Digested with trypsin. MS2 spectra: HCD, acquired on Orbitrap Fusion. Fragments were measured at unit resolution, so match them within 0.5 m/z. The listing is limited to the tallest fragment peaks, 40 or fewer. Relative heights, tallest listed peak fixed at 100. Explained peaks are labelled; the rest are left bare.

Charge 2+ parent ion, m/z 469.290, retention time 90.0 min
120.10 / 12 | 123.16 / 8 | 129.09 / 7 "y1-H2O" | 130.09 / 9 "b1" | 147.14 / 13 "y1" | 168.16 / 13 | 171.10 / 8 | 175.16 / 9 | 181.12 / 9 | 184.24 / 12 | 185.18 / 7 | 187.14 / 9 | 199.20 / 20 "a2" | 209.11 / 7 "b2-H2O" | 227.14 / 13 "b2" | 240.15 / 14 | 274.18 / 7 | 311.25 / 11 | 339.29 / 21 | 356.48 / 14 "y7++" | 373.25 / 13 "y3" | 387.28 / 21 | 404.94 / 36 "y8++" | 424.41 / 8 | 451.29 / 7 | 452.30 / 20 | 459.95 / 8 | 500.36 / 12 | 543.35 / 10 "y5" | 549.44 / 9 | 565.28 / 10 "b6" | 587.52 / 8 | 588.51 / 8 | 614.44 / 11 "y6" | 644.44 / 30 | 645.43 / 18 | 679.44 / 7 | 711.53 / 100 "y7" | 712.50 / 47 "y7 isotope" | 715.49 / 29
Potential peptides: {"(+27.99)-TPPAAVLLK": "60%", "T(+27.99)PPAAVLLK": "30%"}